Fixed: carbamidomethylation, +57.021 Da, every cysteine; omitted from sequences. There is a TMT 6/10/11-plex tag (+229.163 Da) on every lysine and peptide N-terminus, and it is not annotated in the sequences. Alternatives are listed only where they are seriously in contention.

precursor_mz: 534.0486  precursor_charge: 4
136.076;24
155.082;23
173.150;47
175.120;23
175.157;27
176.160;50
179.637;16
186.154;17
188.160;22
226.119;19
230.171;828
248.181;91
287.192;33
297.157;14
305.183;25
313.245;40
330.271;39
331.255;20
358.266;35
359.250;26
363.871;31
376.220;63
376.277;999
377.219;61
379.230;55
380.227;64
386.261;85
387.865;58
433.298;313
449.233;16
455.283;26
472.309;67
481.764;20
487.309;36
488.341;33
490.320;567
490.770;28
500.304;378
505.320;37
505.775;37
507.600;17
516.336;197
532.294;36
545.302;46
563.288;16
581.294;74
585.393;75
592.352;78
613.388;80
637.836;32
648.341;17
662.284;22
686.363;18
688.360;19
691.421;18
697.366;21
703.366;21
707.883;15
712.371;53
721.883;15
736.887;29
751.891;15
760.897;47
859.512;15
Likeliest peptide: GVNLPGAAVDLPAVSEK, carrying a calcium ion in place of two protons (+37.947 Da) at an undetermined site
Estimated probability: 0.90
Alternatives: none in contention
From protein: Pyruvate kinase PKM (Pkm, P52480); Precursor neutral mass: 2132.165 Da
Assignments:
136.076;24 ?
155.082;23 ?
173.150;47 ?
175.120;23 ?
175.157;27 ?
176.160;50 ?
179.637;16 ?
186.154;17 ?
188.160;22 ?
226.119;19 int PGA
230.171;828 whole tag
248.181;91 ?
287.192;33 b(1)+
297.157;14 int PGAA
305.183;25 ?
313.245;40 ?
330.271;39 ?
331.255;20 ?
358.266;35 a(2)+
359.250;26 y(1)-NH3+
363.871;31 ?
376.220;63 ?
376.277;999 y(1)+
377.219;61 ?
379.230;55 ?
380.227;64 ?
386.261;85 b(2)+
387.865;58 ?
433.298;313 ?
449.233;16 ?
455.283;26 ?
472.309;67 a(3)+
481.764;20 ?
487.309;36 y(2)-H2O+
488.341;33 ?
490.320;567 ?
490.770;28 ?
500.304;378 b(3)+
505.320;37 y(2)+
505.775;37 ?
507.600;17 ?
516.336;197 ?
532.294;36 ?
545.302;46 ?
563.288;16 y(8)++
581.294;74 ?
585.393;75 a(4)+
592.352;78 y(3)+
613.388;80 b(4)+
637.836;32 ?
648.341;17 y(10)++
662.284;22 ?
686.363;18 ?
688.360;19 ?
691.421;18 y(4)+
697.366;21 ?
703.366;21 y(12)-H2O++
707.883;15 ?
712.371;53 y(12)++
721.883;15 ?
736.887;29 ?
751.891;15 y(13)-H2O++
760.897;47 y(13)++
859.512;15 y(6)+

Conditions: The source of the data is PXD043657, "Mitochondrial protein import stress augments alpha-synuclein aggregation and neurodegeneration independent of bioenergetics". Source species: Mus musculus. Sample conditions: material: spinal cord, Triton X-100 insoluble fraction; extract: 0.5% Triton X-100 insoluble fraction. The enzyme used for digestion was trypsin. These spectra were measured on Orbitrap Fusion Lumos.